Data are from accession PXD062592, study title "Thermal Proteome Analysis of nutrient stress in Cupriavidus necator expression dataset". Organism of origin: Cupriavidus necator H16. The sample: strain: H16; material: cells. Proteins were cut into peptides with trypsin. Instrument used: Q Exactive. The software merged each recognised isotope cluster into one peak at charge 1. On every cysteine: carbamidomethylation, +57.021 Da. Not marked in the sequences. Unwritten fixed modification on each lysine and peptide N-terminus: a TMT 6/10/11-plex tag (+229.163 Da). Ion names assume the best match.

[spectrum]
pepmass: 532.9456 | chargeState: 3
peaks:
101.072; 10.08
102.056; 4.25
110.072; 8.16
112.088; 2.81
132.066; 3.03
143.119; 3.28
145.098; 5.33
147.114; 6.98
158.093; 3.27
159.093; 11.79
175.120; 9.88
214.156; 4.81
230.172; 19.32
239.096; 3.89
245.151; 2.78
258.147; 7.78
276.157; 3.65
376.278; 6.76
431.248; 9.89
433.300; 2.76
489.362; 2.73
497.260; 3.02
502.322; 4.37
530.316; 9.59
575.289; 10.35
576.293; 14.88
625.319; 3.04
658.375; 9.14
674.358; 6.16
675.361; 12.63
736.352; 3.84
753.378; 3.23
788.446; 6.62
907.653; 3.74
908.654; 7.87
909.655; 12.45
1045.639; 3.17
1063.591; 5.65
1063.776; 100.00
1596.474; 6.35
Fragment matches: immonium Q (101.072), immonium H (110.072), immonium R-NH3 (112.088), y1-NH3+ (158.093), immonium W (159.093), y1+ (175.120), intact tag (230.172), b2+ (431.248), y4+ (497.260), a3+ (502.322), b3+ (530.316), y9-NH3++ (575.289), y5+ (625.319), b4+ (658.375), y6-NH3+ (736.352), y6+ (753.378)
Peptide matches: {"NSVQWQQQGHR": 0.99}
Chemical formula: C65[13C]4H106N23[15N]O20
Calculated monoisotopic mass: 1595.8120 Da
Error: +1.9 ppm
Bond coverage: 7 of 10
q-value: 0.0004
Protein match: Xanthine and CO dehydrogenase, maturation factor (coxF, Q0KEI8)
Organism: Cupriavidus necator
Neutral mass: 1595.815 Da
Residues whose order the peaks leave open: N1-S2, Q8-H10